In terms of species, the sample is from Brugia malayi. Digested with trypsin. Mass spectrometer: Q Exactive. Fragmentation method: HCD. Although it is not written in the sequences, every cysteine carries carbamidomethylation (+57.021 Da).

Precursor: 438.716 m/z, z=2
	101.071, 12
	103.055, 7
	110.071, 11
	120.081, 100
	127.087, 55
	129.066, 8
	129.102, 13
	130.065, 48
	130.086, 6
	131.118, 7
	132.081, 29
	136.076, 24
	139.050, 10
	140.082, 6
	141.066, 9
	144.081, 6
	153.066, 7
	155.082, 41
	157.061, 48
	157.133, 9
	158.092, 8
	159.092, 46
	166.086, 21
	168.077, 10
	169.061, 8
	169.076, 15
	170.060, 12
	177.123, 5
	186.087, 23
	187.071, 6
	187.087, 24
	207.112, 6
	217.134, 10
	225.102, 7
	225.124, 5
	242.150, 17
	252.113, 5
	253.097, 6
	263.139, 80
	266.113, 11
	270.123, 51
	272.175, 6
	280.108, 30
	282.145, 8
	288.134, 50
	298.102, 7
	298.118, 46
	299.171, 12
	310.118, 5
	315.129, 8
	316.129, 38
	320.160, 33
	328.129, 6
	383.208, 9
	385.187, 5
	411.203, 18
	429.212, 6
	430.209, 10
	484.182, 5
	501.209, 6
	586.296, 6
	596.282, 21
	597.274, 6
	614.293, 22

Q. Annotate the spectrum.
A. {"166.086": "y1 +F", "263.139": "y2 +P", "320.160": "y3 +G", "316.129": "b2 +EW", "429.212": "b3 +I", "614.293": "b5 +QG", "430.209": "y4-H2O", "298.118": "b2-H2O", "411.203": "b3-H2O", "596.282": "b5-H2O", "288.134": "a2", "586.296": "a5", "127.087": "internal GP-CO", "155.082": "internal GP", "158.092": "internal QG-CO", "186.087": "internal QG", "242.150": "internal IQ", "299.171": "internal IQG", "101.071": "imm Q", "120.081": "imm F", "159.092": "imm W"}

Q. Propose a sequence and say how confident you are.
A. EWIQGPF - high

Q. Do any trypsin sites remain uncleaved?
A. The peptide contains none.

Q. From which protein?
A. Malate dehydrogenase (bma-mdh-1, A0A0H5S0U1), residues 222 to 228.

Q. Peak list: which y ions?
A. y1, y2 and y3.